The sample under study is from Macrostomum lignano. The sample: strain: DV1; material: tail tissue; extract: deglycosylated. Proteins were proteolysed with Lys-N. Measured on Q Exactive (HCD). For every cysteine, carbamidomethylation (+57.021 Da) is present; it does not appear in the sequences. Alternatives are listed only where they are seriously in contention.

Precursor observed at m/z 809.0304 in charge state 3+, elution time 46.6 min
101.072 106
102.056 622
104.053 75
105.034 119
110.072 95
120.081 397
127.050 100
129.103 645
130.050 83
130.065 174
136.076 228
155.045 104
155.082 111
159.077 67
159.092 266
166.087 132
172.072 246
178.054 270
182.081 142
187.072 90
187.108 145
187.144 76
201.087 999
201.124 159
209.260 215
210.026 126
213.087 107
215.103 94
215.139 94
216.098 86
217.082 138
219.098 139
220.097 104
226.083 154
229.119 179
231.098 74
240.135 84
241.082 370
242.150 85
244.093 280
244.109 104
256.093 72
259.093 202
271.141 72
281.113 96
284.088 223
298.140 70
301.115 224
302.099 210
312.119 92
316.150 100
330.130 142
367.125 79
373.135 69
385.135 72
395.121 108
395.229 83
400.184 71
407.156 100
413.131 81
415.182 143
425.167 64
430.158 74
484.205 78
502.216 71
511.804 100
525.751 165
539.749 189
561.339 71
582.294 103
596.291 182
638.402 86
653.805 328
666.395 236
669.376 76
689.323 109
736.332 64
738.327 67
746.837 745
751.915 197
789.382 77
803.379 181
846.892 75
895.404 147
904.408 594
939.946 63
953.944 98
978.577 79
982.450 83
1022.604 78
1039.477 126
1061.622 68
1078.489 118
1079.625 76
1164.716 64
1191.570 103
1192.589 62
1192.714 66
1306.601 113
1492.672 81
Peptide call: KENRFCGWIDADLSDVGNEEA [99%]
Molecular formula: C102H153N29O38S; Share of listed intensity explained: 45%; Cleavages seen: 12 of 20; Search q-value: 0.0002; Neutral mass: 2424.069 Da; Stretches of unproven order: K1-W8, E20-A21
Ions assigned:
* 219.098 = y(2) +EA
* 1078.489 = b(8)
* 539.749 = b(8)^2
* 1191.570 = b(9) +I
* 596.291 = b(9)^2
* 1306.601 = b(10) +D
* 653.805 = b(10)^2
* 689.323 = b(11)^2 +A
* 1492.672 = b(12) +D
* 746.837 = b(12)^2
* 803.379 = b(13)^2 +L
* 846.892 = b(14)^2 +S
* 904.408 = b(15)^2 +D
* 953.944 = b(16)^2 +V
* 982.450 = b(17)^2 +G
* 1039.477 = b(18)^2 +N
* 201.087 = y(2)-H2O
* 330.130 = y(3)-H2O
* 240.135 = b(2)-H2O
* 738.327 = b(12)-NH3^2
* 895.404 = b(15)-H2O^2
* 271.141 = VGN internal
* 298.140 = DLS-H2O internal
* 301.115 = GNE internal
* 302.099 = DAD internal
* 316.150 = DLS internal
* 373.135 = NEE internal
* 400.184 = VGNE internal
* 415.182 = IDAD internal
* 430.158 = GNEE internal
* 102.056 = imm. E
* 120.081 = imm. F
* 159.092 = imm. W